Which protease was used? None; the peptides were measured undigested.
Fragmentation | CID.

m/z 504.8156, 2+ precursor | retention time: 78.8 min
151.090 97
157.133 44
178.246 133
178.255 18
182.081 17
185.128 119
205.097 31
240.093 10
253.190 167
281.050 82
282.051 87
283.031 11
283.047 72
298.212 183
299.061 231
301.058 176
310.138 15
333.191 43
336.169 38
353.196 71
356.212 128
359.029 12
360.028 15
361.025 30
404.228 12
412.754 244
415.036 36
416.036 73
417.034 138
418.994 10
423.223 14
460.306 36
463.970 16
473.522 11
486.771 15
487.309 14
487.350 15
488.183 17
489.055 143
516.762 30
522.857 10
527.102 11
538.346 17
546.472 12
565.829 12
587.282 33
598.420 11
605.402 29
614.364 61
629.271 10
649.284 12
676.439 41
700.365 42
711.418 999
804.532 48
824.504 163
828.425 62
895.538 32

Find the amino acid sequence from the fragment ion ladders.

With m/z 504.8156 and charge 2+, the precursor has a neutral mass of 1007.617 Da.

y series read C-terminus first; origin at water plus a proton (19.018):
y1 205.097: +186.079 = W
y2 333.191: +128.094 = K
y3 404.228: +71.037 = A
y5 614.364: +210.136 = possibly L/I + P (order not shown)
y6 711.418: +97.054 = P
y7 824.504: +113.086 = L/I
y8 895.538: +71.034 = A
Gap from the last y ion to MH+: 113.09 = L/I

From a start of one proton (1.007), the b ions read from the N-terminal end:
b2 185.128: +184.121 = possibly A + L/I (order not shown)
b3 298.212: +113.084 = L/I
b(n) 605.402: +307.190 = an unread stretch
b(n) 676.439: +71.037 = A
b(n) 804.532: +128.093 = K
Final b -> MH+ less water: 186.08 = W

So far the sequence reads LALP[210.136 Da]AKW, with masses in place of the unread parts. Each L may be isoleucine.

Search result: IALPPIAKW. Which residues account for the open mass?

210.136: PI, 210.137 by calculation
Peptide mass: 1007.617 Da (calculated).

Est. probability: 0.99
Marked peaks: y1 +W at 205.097, y2 +K at 333.191, y3 +A at 404.228, y5 +PI at 614.364, y6 +P at 711.418, y6++ at 356.212, y7 +L at 824.504, y7++ at 412.754, y8 +A at 895.538, b2 +IA at 185.128, b3 +L at 298.212, b6 +PPI at 605.402, b7 +A at 676.439, b8 +K at 804.532, a2 at 157.133